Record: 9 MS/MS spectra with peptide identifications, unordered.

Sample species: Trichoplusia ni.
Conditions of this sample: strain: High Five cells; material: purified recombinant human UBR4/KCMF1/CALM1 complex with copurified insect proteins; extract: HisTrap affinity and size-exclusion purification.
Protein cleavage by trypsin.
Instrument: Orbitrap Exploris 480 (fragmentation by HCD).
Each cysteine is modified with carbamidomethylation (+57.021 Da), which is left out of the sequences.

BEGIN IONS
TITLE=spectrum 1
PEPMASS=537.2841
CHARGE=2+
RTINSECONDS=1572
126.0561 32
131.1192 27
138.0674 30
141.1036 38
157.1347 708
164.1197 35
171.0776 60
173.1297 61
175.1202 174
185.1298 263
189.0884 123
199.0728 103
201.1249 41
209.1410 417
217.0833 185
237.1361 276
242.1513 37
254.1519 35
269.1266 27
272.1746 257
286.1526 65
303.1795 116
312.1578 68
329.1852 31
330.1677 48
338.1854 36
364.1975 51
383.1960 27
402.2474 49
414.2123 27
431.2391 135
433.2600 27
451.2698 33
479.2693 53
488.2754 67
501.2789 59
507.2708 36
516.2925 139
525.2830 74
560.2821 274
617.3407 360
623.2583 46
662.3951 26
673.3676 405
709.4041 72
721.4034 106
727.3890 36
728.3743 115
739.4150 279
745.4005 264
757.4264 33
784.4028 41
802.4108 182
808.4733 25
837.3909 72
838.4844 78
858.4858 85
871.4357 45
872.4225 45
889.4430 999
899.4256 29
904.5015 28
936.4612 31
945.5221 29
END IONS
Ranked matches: {"ALSELEQQR": "99%"}
Annotated peaks: 157.1347 a2; 173.1297 internal-LS-CO; 175.1202 y1; 185.1298 b2; 189.0884 internal-SE-CO; 199.0728 internal-SE-H2O; 201.1249 internal-LS; 217.0833 internal-SE; 254.1519 b3-H2O; 286.1526 y2-NH3; 303.1795 y2; 312.1578 internal-LSE-H2O; 330.1677 internal-LSE; 383.1960 b4-H2O; 414.2123 y3-NH3; 431.2391 y3; 560.2821 y4; 673.3676 y5; 784.4028 y6-H2O; 802.4108 y6; 871.4357 y7-H2O; 872.4225 y7-NH3; 889.4430 y7

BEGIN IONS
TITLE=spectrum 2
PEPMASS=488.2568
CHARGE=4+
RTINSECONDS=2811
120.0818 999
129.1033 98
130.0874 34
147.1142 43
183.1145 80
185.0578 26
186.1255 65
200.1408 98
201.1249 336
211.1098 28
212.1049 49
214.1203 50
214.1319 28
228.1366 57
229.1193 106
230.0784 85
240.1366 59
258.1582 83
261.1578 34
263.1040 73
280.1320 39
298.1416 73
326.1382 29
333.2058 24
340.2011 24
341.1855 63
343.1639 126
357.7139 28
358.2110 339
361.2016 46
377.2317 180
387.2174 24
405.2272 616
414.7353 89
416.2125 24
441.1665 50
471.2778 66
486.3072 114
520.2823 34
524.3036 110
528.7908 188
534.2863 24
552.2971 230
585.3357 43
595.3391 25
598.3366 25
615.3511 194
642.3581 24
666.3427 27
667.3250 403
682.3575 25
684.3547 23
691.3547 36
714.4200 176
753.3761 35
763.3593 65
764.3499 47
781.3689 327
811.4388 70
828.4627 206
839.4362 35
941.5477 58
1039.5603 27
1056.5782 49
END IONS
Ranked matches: {"RTFFDNIDLNVEKPNK": "99%"}
Annotated peaks: 120.0818 imm. F; 129.1033 y1-H2O; 130.0874 y1-NH3; 147.1142 y1; 186.1255 internal-NV-CO; 200.1408 internal-NI-CO; 201.1249 internal-ID-CO; 212.1049 internal-PN; 214.1203 internal-NV; 228.1366 internal-NI; 229.1193 internal-ID; 230.0784 internal-DN; 258.1582 b2; 261.1578 y2; 263.1040 internal-FD; 340.2011 y3-H2O; 341.1855 y3-NH3; 343.1639 internal-DNI; 357.7139 y6++; 358.2110 y3; 377.2317 a3; 387.2174 b3-H2O; 405.2272 b3; 414.7353 y7++; 471.2778 y8++; 486.3072 y4; 520.2823 y9-NH3++; 524.3036 a4; 528.7908 y9++; 534.2863 b4-H2O; 552.2971 b4; 585.3357 y10++; 615.3511 y5; 642.3581 y11++; 667.3250 b5; 691.3547 y12-NH3++; 714.4200 y6; 753.3761 a6; 763.3593 b6-H2O; 781.3689 b6; 811.4388 y7-NH3; 828.4627 y7; 941.5477 y8; 1056.5782 y9

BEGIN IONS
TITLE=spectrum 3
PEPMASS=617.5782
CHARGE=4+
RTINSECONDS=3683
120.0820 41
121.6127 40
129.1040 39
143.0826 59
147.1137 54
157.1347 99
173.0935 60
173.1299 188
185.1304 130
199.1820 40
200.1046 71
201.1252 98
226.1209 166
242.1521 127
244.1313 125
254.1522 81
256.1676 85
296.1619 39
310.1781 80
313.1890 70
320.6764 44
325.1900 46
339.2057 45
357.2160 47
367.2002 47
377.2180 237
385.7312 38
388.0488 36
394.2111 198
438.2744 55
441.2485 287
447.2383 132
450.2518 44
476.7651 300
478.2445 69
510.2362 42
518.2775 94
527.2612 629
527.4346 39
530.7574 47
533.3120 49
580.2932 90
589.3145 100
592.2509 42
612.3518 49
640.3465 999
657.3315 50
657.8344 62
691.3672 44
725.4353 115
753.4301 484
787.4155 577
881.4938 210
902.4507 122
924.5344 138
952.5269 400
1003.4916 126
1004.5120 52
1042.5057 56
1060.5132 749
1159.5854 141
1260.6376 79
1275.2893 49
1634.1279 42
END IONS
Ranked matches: {"RGPTDILQALAATVGTDPTAAHYK": "99%"}
Annotated peaks: 129.1040 y1-H2O; 143.0826 internal-AA; 147.1137 y1; 157.1347 internal-AL-CO; 173.0935 internal-AT; 173.1299 internal-TV-CO; 185.1304 internal-AL; 200.1046 internal-QA; 201.1252 internal-TV; 226.1209 internal-AAT-H2O; 242.1521 internal-LQ; 244.1313 internal-AAT; 256.1676 internal-ALA; 310.1781 y2; 313.1890 internal-LQA; 320.6764 b6++; 357.2160 internal-LAAT; 377.2180 b7++; 394.2111 y7++; 441.2485 b8++; 447.2383 y3; 476.7651 b9++; 478.2445 internal-PTAAH; 510.2362 b5-NH3; 518.2775 y4; 527.2612 b5; 530.7574 y10++; 533.3120 b10++; 580.2932 y11++; 589.3145 y5; 612.3518 a6; 640.3465 b6; 657.3315 y13-H2O++; 657.8344 y13-H2O++ M+1; 725.4353 a7; 753.4301 b7; 787.4155 y7; 881.4938 b8; 902.4507 y8; 924.5344 a9; 952.5269 b9; 1003.4916 y9; 1042.5057 y10-H2O; 1060.5132 y10; 1159.5854 y11; 1260.6376 y12

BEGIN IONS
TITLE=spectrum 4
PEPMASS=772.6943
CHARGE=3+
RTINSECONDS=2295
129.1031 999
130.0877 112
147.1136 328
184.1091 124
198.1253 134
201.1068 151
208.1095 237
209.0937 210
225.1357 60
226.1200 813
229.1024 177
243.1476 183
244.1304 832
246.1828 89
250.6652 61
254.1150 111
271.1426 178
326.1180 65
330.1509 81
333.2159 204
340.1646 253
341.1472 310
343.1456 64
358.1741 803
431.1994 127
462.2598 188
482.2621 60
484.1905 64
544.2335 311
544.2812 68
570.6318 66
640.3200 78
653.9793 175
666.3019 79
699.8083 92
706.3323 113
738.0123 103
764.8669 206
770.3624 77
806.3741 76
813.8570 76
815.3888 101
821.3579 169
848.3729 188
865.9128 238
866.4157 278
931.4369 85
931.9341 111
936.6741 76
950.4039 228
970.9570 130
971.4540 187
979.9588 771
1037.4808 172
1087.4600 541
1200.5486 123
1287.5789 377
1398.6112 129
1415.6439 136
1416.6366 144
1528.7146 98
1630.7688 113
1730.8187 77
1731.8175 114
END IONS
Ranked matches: {"DKNPMTTLQSIHEDEDESVK": "99%"}
Annotated peaks: 129.1031 y1-H2O; 130.0877 y1-NH3; 147.1136 y1; 201.1068 internal-PM-CO; 226.1200 b2-H2O; 229.1024 internal-PM; 243.1476 internal-KN; 244.1304 b2; 246.1828 y2; 330.1509 internal-PMT; 333.2159 y3; 340.1646 b3-H2O; 341.1472 b3-NH3; 343.1456 internal-NPM; 358.1741 b3; 431.1994 internal-PMTT; 462.2598 y4; 544.2335 y9++; 544.2812 internal-PMTTL; 699.8083 y12-NH3++; 706.3323 y6; 764.8669 y13++; 770.3624 b7-H2O; 815.3888 y14++; 821.3579 y7; 865.9128 y15++; 866.4157 y15++ M+1; 931.4369 y16++; 931.9341 y16++ M+1; 950.4039 y8; 970.9570 y17-H2O++; 971.4540 y17-NH3++; 979.9588 y17++; 1087.4600 y9; 1200.5486 y10; 1287.5789 y11; 1398.6112 y12-NH3; 1415.6439 y12; 1416.6366 y12 M+1; 1528.7146 y13; 1730.8187 y15; 1731.8175 y15 M+1

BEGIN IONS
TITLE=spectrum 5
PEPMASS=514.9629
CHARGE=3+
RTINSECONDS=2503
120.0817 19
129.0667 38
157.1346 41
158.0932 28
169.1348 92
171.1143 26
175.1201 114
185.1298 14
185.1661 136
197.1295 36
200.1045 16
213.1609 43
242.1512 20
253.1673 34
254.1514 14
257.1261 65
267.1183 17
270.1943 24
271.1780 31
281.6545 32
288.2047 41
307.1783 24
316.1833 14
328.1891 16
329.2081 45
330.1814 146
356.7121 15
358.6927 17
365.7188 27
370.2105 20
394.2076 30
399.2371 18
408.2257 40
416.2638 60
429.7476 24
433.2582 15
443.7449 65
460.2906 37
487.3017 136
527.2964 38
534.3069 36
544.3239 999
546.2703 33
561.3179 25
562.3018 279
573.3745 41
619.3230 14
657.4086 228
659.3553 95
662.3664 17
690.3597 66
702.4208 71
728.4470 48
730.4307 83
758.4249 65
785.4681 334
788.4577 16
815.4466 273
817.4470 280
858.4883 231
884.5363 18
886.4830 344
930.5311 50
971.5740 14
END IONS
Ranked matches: {"LRYEPVGALGAQLR": "99%"}
Annotated peaks: 129.0667 internal-GA; 157.1346 internal-AL-CO; 158.0932 y1-NH3; 169.1348 internal-PV-CO; 171.1143 internal-LG; 175.1201 y1; 185.1298 internal-AL; 197.1295 internal-PV; 200.1045 internal-AQ; 242.1512 internal-QL; 253.1673 b2-NH3; 254.1514 internal-PVG; 257.1261 internal-GAQ; 270.1943 b2; 271.1780 y2-NH3; 281.6545 b4++; 288.2047 y2; 329.2081 y6++; 330.1814 b5++; 370.2105 internal-LGAQ; 399.2371 y3-NH3; 408.2257 b7++; 416.2638 y3; 433.2582 b3; 443.7449 b8++; 487.3017 y4; 527.2964 y5-NH3; 534.3069 a4; 544.3239 y5; 546.2703 internal-RYEP; 562.3018 b4; 657.4086 y6; 659.3553 b5; 728.4470 y7; 730.4307 a6; 758.4249 b6; 785.4681 y8; 815.4466 b7; 858.4883 a8; 884.5363 y9; 886.4830 b8

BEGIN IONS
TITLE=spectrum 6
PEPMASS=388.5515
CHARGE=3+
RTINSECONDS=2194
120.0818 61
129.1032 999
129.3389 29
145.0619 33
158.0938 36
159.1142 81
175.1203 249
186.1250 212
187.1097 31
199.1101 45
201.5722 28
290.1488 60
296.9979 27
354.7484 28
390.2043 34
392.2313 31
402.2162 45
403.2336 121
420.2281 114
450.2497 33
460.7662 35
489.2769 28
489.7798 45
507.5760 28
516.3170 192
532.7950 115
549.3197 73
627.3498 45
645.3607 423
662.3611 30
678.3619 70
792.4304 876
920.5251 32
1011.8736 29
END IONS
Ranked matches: {"VSGKFELLDR": "99%"}
Annotated peaks: 120.0818 imm. F; 145.0619 internal-SG; 158.0938 y1-NH3; 159.1142 a2; 175.1203 y1; 186.1250 internal-GK; 187.1097 b2; 290.1488 y2; 390.2043 internal-FEL; 403.2336 y3; 420.2281 internal-SGKF; 460.7662 y7++; 489.2769 y8++; 516.3170 y4; 532.7950 y9++; 627.3498 y5-H2O; 645.3607 y5; 792.4304 y6; 920.5251 y7

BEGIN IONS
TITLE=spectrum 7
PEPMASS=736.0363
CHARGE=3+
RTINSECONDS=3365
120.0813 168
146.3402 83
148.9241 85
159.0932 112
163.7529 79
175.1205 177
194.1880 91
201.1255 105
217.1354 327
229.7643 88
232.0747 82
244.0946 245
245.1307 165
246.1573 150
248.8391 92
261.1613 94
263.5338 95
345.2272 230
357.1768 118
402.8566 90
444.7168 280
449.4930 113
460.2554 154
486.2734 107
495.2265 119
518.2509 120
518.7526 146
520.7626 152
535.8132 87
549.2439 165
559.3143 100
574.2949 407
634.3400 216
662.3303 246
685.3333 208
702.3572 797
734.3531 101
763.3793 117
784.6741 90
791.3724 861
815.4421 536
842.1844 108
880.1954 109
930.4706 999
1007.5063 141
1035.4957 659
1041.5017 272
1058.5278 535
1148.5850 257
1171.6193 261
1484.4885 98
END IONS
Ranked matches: {"GPAAHDLEPFLQDLQNDVAR": "99%"}
Annotated peaks: 120.0813 imm. F; 175.1205 y1; 217.1354 internal-PF-CO; 244.0946 internal-QD; 245.1307 internal-PF; 246.1573 y2; 261.1613 internal-FL; 345.2272 y3; 357.1768 internal-LQD; 444.7168 b9++; 460.2554 y4; 486.2734 internal-PFLQ; 495.2265 internal-HDLE; 518.2509 b10++; 518.7526 b10++ M+1; 520.7626 y9-H2O++; 549.2439 b6; 574.2949 y5; 662.3303 b7; 685.3333 y6-NH3; 702.3572 y6; 763.3793 a8; 791.3724 b8; 815.4421 y7; 930.4706 y8; 1007.5063 a10; 1035.4957 b10; 1041.5017 y9-NH3; 1058.5278 y9; 1148.5850 b11; 1171.6193 y10

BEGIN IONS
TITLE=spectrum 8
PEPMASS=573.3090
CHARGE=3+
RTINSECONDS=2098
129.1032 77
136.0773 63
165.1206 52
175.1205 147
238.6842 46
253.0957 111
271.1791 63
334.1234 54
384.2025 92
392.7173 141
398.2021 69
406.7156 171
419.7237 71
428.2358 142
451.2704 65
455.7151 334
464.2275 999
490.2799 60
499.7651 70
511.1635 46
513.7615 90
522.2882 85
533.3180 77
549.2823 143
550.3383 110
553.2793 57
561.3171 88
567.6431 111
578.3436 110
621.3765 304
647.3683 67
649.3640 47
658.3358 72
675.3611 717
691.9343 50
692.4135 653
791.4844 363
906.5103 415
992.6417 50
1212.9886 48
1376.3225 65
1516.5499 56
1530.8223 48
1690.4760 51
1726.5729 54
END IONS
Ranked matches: {"RLGYANHDVAAVYIR": "99%"}
Annotated peaks: 136.0773 imm. Y; 175.1205 y1; 253.0957 internal-HD; 271.1791 y2-NH3; 398.2021 b7-NH3++; 406.7156 b7++; 451.2704 y3; 455.7151 b8-NH3++; 464.2275 b8++; 490.2799 b4; 513.7615 b9++; 522.2882 y9++; 549.2823 b10++; 550.3383 y4; 561.3171 b5; 567.6431 p-NH3+++; 621.3765 y5; 647.3683 a6; 658.3358 b6-NH3; 675.3611 b6; 692.4135 y6; 791.4844 y7; 906.5103 y8

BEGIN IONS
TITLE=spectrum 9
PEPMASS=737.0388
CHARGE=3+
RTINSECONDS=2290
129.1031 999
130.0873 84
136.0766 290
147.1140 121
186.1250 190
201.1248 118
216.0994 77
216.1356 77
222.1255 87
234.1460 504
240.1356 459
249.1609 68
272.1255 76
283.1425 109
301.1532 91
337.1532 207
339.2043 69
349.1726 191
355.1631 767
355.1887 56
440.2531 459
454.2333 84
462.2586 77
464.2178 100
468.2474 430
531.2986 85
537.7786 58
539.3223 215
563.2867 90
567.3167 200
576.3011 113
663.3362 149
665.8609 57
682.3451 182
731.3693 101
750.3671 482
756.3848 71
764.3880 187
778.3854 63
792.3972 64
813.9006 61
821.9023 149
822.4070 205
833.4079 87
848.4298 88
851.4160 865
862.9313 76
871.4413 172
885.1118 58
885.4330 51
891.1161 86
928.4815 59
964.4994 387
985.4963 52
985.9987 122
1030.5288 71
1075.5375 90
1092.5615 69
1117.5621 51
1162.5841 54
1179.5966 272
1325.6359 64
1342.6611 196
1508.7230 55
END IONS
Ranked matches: {"[Gln->pyro-Glu]-QKDIVDGKYSQLTSSNLDSK": "99%"}
Annotated peaks: 129.1031 y1-H2O; 130.0873 y1-NH3; 136.0766 imm. Y; 147.1140 y1; 186.1250 internal-GK; 216.0994 internal-SQ; 216.1356 y2-H2O; 222.1255 b2-H2O; 234.1460 y2; 240.1356 b2; 272.1255 internal-VDG; 301.1532 internal-DGK; 337.1532 b3-H2O; 349.1726 y3; 355.1631 b3; 440.2531 a4; 462.2586 y4; 464.2178 internal-DGKY; 468.2474 b4; 537.7786 y10-H2O++; 539.3223 a5; 567.3167 b5; 576.3011 y5; 663.3362 y6; 682.3451 b6; 731.3693 p-NH3+++; 750.3671 y7; 764.3880 y14++; 821.9023 y15++; 822.4070 y15++ M+1; 833.4079 y8-H2O; 851.4160 y8; 862.9313 y16-NH3++; 871.4413 y16++; 964.4994 y9; 985.4963 y18++; 1030.5288 b9; 1075.5375 y10-NH3; 1092.5615 y10; 1117.5621 b10; 1179.5966 y11; 1325.6359 y12-NH3; 1342.6611 y12